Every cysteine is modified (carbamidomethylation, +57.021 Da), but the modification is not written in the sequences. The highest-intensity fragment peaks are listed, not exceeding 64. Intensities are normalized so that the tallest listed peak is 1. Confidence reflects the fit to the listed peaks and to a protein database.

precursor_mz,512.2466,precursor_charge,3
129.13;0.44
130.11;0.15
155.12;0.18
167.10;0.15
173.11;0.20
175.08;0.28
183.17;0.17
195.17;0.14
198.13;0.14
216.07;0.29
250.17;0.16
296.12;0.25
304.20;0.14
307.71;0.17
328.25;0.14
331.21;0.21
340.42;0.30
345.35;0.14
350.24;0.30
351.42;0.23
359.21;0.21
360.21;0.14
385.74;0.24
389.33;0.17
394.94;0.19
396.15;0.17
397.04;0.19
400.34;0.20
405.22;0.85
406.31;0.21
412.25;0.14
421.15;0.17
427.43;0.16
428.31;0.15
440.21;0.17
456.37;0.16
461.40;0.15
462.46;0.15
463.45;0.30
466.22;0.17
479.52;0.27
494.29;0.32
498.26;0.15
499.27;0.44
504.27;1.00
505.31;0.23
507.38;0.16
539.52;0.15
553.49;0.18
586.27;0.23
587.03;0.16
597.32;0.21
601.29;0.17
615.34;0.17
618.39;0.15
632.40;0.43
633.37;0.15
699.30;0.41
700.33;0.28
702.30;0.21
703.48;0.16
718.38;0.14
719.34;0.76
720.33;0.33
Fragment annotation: {"175.08": "y1", "304.20": "y2", "350.24": "b6-H2O²⁺", "359.21": "b6²⁺", "405.22": "y3", "406.31": "y3 iso1", "504.27": "y4", "505.31": "y4 iso1", "615.34": "y5-NH3", "632.40": "y5", "633.37": "y5 iso1", "699.30": "b6-H2O", "718.38": "b7-H3PO4", "719.34": "y6", "720.33": "y6 iso1"}
Candidate: ITHS[+79.9663]PTVSQVTER (85%); or IT[+79.9663]HSPTVSQVTER (10%)
PTMs: phosphorylation on S4; Precursor error: -0.6 ppm; Matched intensity: 37%; From protein: Ankyrin-1 (ANK1, P16157); Position in protein: 1683-1695; Precursor neutral mass: 1533.718 Da; Order not shown by the fragments: I1-T6

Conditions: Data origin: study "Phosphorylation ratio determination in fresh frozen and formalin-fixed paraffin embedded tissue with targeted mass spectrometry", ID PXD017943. The material is from Homo sapiens. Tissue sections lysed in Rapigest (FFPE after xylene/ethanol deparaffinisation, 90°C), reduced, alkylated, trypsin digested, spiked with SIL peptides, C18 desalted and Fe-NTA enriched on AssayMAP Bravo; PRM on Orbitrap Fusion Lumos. Recorded on Orbitrap Fusion Lumos. Fragment tolerance: 0.5 m/z.